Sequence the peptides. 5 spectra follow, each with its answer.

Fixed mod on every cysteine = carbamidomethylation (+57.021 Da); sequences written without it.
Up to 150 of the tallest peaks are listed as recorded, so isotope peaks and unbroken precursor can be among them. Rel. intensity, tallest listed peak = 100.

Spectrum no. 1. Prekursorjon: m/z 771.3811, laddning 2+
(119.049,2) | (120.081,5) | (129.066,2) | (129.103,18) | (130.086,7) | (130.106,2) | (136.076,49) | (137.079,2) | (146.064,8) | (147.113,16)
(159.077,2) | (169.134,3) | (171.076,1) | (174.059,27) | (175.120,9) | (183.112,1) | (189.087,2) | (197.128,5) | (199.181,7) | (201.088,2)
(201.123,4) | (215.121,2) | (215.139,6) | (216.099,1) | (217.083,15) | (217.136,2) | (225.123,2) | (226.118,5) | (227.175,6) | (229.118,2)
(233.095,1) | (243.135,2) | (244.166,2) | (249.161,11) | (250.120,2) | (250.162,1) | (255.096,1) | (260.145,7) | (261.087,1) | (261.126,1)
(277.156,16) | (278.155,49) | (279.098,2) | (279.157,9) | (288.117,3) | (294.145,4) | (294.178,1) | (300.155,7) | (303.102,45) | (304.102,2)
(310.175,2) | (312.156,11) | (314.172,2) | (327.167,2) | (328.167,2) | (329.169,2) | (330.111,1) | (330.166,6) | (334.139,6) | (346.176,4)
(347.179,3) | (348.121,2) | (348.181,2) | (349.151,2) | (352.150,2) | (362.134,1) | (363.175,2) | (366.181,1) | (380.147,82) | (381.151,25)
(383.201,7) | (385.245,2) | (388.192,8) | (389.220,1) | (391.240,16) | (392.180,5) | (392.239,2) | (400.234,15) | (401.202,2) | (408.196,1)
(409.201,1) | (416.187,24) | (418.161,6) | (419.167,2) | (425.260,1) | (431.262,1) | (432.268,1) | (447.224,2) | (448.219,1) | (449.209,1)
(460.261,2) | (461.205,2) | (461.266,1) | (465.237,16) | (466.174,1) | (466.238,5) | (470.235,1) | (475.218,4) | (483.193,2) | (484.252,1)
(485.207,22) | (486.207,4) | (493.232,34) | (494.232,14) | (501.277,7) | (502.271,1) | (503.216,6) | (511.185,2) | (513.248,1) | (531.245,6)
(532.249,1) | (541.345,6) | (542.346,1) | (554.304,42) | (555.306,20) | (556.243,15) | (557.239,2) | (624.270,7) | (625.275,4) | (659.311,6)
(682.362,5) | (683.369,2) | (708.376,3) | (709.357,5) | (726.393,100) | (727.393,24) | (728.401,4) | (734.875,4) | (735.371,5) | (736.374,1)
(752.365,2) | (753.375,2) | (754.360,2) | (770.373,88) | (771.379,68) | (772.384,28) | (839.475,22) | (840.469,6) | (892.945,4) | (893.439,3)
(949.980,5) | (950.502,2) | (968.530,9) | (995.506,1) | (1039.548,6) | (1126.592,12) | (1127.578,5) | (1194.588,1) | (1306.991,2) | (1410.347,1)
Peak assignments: 175.120 y1 +R, 400.234 y3 +PQ, 501.277 y4 +T, 726.393 y6 +PQ, 839.475 y7 +L, 968.530 y8 +E, 1039.548 y9 +A, 1126.592 y10 +S, 174.059 b1 +[Acetyl]-M, 303.102 b2 +E, 416.187 b3 +I, 503.216 b4 +S, 383.201 y3-NH3, 484.252 y4-NH3, 708.376 y6-H2O, 709.357 y6-NH3, 950.502 y8-H2O, 485.207 b4-H2O, 556.243 b5-H2O, 146.064 a1, 388.192 a3, 312.156 internal-EIS-H2O, 314.172 internal-AEL, 327.167 internal-PQT, 330.166 internal-EIS, 401.202 internal-EISA, 486.207 b4-H2O iso1, 727.393 y6 iso1, 728.401 y6 iso2
Sequence: [Acetyl]-MEISAELPQTPQR - strong
Calculated mass: 1540.7555 Da

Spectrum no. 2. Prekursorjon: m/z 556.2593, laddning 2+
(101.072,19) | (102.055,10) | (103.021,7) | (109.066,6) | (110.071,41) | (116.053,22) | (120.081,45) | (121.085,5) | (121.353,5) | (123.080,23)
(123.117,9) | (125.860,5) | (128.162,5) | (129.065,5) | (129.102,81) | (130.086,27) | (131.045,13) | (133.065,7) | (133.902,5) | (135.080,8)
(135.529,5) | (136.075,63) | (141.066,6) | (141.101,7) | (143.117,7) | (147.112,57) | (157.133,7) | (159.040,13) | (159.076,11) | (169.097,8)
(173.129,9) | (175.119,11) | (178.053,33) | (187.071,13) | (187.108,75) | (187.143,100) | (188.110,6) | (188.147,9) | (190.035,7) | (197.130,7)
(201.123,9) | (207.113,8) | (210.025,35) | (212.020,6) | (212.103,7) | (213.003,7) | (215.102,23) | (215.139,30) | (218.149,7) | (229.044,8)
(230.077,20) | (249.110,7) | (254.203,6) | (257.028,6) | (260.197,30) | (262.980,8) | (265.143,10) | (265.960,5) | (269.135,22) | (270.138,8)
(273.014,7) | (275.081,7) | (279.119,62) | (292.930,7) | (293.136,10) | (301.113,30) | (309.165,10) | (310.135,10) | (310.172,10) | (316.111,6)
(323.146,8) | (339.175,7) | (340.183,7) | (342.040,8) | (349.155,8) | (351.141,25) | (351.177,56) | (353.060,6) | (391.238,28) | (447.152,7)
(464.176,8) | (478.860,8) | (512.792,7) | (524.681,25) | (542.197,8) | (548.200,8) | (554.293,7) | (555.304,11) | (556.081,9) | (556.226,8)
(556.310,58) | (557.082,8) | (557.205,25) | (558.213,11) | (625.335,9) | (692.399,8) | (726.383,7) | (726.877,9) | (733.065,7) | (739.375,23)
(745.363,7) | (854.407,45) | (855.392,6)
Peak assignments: 147.112 y1 +K, 260.197 y2 +I, 391.238 y3 +M, 554.293 y4 +Y, 625.335 y5 +A, 739.375 y6 +N, 854.407 y7 +D, 159.040 b1 +[Carbamyl]-D, 129.102 y1-H2O, 130.086 y1-NH3, 131.045 a1, 301.113 internal-DNA, 464.176 internal-DNAY, 136.075 imm. Y
Sequence: [Carbamyl]-DVDNAYMIK - very strong
Calculated mass: 1110.5016 Da

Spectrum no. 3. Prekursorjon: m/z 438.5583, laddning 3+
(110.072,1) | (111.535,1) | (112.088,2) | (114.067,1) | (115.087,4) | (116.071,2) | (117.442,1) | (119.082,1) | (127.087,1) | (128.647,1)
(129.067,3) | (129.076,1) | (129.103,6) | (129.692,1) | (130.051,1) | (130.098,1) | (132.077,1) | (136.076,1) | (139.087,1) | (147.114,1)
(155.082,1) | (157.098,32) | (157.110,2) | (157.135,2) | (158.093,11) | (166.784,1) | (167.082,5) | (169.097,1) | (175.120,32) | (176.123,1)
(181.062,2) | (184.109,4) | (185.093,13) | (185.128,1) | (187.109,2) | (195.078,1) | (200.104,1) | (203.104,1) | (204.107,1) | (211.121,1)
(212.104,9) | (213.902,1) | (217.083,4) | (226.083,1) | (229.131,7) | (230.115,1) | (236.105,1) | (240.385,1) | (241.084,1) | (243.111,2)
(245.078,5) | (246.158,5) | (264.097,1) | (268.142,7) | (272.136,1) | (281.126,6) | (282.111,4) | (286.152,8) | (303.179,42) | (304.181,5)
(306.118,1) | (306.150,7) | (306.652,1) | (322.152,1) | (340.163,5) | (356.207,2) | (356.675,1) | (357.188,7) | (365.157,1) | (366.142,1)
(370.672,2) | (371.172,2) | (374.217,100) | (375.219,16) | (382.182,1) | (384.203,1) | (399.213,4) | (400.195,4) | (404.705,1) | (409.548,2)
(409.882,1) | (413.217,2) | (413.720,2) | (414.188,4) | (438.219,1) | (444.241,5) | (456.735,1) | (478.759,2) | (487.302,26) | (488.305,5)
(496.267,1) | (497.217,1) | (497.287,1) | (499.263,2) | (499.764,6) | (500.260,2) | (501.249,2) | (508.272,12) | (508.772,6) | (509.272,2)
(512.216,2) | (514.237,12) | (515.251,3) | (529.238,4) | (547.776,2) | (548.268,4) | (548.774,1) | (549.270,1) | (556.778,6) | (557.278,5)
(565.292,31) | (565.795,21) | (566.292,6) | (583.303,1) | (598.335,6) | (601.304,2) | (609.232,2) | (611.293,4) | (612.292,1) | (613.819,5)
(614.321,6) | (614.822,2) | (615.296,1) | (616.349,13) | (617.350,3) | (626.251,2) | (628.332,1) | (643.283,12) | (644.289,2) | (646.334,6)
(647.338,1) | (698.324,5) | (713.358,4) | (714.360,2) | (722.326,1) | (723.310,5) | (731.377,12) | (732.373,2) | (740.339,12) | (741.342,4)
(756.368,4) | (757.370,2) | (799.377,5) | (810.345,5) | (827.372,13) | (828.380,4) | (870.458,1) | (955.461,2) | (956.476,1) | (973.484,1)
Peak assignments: 175.120 y1 +R, 246.158 y2 +A, 303.179 y3 +G, 374.217 y4 +A, 487.302 y5 +I, 616.349 y6 +E, 731.377 y7 +D, 444.241 y8(2+) +R, 508.272 y9(2+) +Q, 565.292 y10(2+) +N, 613.819 y11(2+) +P, 409.548 y11(3+), 185.093 b2 +SP, 583.303 b5 +NQR, 698.324 b6 +D, 827.372 b7 +E, 414.188 b7(2+), 157.110 y1-H2O, 158.093 y1-NH3, 229.131 y2-NH3, 286.152 y3-NH3, 356.207 y4-H2O, 357.188 y4-NH3, 598.335 y6-H2O, 713.358 y7-H2O, 499.263 y9-H2O(2+), 556.778 y10-NH3(2+), 167.082 b2-H2O, 281.126 b3-H2O, 282.111 b3-NH3, 810.345 b7-NH3, 157.098 a2, 799.377 a7, 129.067 internal-AG, 157.135 internal-IA-CO, 184.109 internal-PN-CO, 185.128 internal-IA, 200.104 internal-AGA, 212.104 internal-PN, 217.083 internal-DE-CO, 243.111 internal-NQ, 245.078 internal-DE, 272.136 internal-RD, 340.163 internal-PNQ, 399.213 internal-NQR, 400.195 internal-QRD, 496.267 internal-PNQR, 514.237 internal-NQRD, 529.238 internal-QRDE, 611.293 internal-PNQRD, 740.339 internal-PNQRDE, 112.088 imm. R-NH3, 176.123 y1 iso1, 304.181 y3 iso1, 375.219 y4 iso1, 409.882 y11(3+) iso1, 488.305 y5 iso1, 508.772 y9(2+) iso1, 509.272 y9(2+) iso2, 557.278 y10-NH3(2+) iso1, 565.795 y10(2+) iso1, 566.292 y10(2+) iso2, 612.292 internal-PNQRD iso1, 614.321 y11(2+) iso1, 614.822 y11(2+) iso2, 617.350 y6 iso1, 714.360 y7-H2O iso1, 741.342 internal-PNQRDE iso1, 828.380 b7 iso1
Sequence: SPNQRDEIAGAR - very strong
Calculated mass: 1312.6484 Da

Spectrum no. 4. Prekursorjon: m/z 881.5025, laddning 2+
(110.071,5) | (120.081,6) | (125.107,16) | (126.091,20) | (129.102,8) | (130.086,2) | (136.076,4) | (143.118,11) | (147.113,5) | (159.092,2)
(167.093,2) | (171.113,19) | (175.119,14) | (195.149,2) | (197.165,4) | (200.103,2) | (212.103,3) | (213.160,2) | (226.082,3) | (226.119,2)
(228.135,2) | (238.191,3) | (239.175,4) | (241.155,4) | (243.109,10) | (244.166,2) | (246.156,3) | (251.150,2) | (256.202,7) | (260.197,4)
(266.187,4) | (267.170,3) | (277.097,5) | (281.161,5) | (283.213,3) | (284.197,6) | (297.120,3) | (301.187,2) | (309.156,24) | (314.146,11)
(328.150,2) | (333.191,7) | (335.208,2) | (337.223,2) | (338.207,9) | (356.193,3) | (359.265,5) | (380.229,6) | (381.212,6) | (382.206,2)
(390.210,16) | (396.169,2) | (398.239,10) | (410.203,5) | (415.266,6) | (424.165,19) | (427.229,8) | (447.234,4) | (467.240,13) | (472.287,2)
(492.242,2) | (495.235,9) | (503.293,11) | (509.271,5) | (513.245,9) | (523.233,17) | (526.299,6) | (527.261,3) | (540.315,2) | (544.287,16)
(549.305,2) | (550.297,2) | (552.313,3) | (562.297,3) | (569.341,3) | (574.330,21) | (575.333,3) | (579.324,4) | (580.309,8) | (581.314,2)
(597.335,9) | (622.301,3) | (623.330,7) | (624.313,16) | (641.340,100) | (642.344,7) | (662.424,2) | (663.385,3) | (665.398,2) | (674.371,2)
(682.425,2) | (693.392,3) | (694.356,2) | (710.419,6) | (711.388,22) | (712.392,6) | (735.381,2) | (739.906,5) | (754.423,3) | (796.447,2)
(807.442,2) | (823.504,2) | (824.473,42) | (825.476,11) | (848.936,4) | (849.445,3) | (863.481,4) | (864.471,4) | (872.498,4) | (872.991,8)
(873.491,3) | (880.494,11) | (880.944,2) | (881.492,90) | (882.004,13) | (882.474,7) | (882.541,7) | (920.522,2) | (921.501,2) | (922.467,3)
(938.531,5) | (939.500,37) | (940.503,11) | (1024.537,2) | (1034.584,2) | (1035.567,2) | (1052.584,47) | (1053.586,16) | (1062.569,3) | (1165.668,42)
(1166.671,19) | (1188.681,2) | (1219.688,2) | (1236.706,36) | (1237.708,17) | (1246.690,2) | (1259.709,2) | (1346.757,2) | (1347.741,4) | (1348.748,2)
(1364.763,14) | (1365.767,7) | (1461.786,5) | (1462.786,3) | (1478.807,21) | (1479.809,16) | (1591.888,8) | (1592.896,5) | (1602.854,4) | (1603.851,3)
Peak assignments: 175.119 y1 +R, 246.156 y2 +A, 333.191 y3 +S, 390.210 y4 +G, 503.293 y5 +L, 574.330 y6 +A, 711.388 y7 +H, 824.473 y8 +L, 939.500 y9 +D, 1052.584 y10 +L, 1165.668 y11 +L, 1236.706 y12 +A, 1364.763 y13 +Q, 1478.807 y14 +N, 739.906 y14(2+), 1591.888 y15 +L, 796.447 y15(2+), 171.113 b1 +[Acetyl]-K, 284.197 b2 +L, 398.239 b3 +N, 526.299 b4 +Q, 597.335 b5 +A, 710.419 b6 +L, 823.504 b7 +L, 938.531 b8 +D, 1188.681 b10 +LH, 1259.709 b11 +A, 694.356 y7-NH3, 807.442 y8-NH3, 922.467 y9-NH3, 1035.567 y10-NH3, 1219.688 y12-NH3, 1346.757 y13-H2O, 1347.741 y13-NH3, 674.371 y13-NH3(2+), 1461.786 y14-NH3, 266.187 b2-H2O, 267.170 b2-NH3, 380.229 b3-H2O, 381.212 b3-NH3, 509.271 b4-NH3, 579.324 b5-H2O, 580.309 b5-NH3, 693.392 b6-NH3, 920.522 b8-H2O, 921.501 b8-NH3, 1034.584 b9-NH3, 143.118 a1, 256.202 a2, 569.341 a5, 682.425 a6, 872.498 precursor-H2O(2+), 872.991 precursor-NH3(2+), 200.103 internal-QA, 228.135 internal-LN, 243.109 internal-NQ, 251.150 internal-LH, 314.146 internal-NQA, 356.193 internal-LNQ, 427.229 internal-LNQA, 110.071 imm. H, 575.333 y6 iso1, 581.314 b5-NH3 iso1, 712.392 y7 iso1, 825.476 y8 iso1, 873.491 precursor-NH3(2+) iso1, 940.503 y9 iso1, 1053.586 y10 iso1, 1166.671 y11 iso1, 1237.708 y12 iso1, 1348.748 y13-NH3 iso1, 1365.767 y13 iso1, 1462.786 y14-NH3 iso1, 1479.809 y14 iso1, 1592.896 y15 iso1
Sequence: [Acetyl]-KLNQALLDLHALGSAR - very strong
Calculated mass: 1760.9897 Da

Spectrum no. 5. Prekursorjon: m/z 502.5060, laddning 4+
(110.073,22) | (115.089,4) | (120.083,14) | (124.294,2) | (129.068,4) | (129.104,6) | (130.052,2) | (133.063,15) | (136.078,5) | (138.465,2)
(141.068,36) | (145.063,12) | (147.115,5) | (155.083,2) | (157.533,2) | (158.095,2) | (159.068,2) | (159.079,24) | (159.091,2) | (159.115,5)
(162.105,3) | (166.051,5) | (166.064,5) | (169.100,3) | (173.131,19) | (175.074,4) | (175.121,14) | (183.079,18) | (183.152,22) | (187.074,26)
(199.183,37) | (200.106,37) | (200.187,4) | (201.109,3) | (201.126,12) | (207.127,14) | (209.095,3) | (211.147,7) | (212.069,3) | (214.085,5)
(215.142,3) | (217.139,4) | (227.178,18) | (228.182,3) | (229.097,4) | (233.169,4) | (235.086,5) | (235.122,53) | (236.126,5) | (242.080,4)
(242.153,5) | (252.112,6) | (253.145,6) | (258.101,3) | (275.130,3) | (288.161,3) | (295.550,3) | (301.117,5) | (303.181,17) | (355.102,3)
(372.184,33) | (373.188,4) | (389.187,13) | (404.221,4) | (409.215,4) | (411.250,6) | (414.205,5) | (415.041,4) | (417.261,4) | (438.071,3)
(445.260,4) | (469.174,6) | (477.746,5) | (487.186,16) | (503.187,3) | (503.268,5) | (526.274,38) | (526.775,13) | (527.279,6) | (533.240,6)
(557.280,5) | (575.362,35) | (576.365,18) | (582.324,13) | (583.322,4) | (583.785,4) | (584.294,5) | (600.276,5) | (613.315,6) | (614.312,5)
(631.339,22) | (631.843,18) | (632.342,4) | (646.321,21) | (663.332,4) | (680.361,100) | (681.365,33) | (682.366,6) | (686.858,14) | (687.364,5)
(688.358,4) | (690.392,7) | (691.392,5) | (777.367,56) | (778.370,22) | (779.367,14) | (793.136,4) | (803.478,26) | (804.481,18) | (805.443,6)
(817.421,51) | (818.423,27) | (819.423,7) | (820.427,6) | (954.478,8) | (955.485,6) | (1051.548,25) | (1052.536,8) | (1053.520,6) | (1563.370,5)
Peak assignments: 175.121 y1 +R, 680.361 y5, 817.421 y6 +H, 409.215 y6(2+), 954.478 y7 +H, 477.746 y7(2+), 1051.548 y8 +P, 526.274 y8(2+), 631.339 y10(2+) +PL, 187.074 b2 +AD, 1053.520 b11, 158.095 y1-NH3, 663.332 y5-NH3, 686.858 y11-NH3(2+), 487.186 b6-H2O, 600.276 b7-H2O, 159.079 a2, 288.161 internal-SSL, 372.184 internal-PHH, 445.260 internal-PLPH, 582.324 internal-PLPHH, 110.073 imm. H, 120.083 imm. F, 373.188 internal-PHH iso1, 526.775 y8(2+) iso1, 527.279 y8(2+) iso2, 631.843 y10(2+) iso1, 632.342 y10(2+) iso2, 681.365 y5 iso1, 682.366 y5 iso2, 687.364 y11-NH3(2+) iso1, 818.423 y6 iso1, 819.423 y6 iso2, 820.427 y6 iso3, 955.485 y7 iso1
Sequence: ADSGSSLQPLPHHPFNFR - strong
Calculated mass: 2005.9759 Da

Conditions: Species sampled: Homo sapiens. Enzyme used for proteolysis: trypsin. MS2 fragmentation method: HCD.